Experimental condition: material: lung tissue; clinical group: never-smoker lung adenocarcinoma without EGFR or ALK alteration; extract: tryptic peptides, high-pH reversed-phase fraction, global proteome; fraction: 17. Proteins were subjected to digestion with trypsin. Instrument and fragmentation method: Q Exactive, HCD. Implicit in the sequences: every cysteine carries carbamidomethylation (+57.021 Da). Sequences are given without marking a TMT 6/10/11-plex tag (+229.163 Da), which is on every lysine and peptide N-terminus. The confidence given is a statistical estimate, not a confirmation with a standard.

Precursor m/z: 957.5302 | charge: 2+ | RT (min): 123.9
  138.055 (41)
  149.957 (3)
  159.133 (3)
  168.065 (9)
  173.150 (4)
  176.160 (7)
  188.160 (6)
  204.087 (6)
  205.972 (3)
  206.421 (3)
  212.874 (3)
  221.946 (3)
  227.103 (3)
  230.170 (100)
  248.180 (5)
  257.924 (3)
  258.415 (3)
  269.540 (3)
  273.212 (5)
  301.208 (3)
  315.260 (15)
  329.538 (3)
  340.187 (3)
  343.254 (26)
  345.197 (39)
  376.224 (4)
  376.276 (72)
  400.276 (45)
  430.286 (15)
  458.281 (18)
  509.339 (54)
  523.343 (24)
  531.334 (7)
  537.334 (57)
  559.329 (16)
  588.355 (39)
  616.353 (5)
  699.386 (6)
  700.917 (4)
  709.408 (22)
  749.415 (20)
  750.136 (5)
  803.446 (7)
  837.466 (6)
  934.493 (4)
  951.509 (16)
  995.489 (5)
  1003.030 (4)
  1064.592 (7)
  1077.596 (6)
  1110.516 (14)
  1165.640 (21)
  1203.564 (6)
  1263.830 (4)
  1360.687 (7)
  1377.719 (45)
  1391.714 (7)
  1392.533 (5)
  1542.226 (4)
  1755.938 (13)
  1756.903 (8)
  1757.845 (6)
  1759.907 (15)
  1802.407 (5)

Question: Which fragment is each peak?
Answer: 376.276 -> y1+ +K | 523.343 -> y2+ +F | 709.408 -> y4+ +GE | 837.466 -> y5+ +Q | 951.509 -> y6+ +N | 1064.592 -> y7+ +L | 1165.640 -> y8+ +T | 1377.719 -> y10+ +PD | 343.254 -> b1+ +L | 400.276 -> b2+ +G | 537.334 -> b3+ +H | 749.415 -> b5+ +PD | 1077.596 -> b8+ +TLN | 1391.714 -> b11+ +QGE | 1360.687 -> y10-NH3+ | 315.260 -> a1+ | 509.339 -> a3+ | 230.170 -> cleaved tag

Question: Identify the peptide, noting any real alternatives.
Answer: LGHPDTLNQGEFK - secure, 99%

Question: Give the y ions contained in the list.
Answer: y1, y2, y4, y5, y6, y7, y8 and y10.

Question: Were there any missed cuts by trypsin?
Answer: No, none.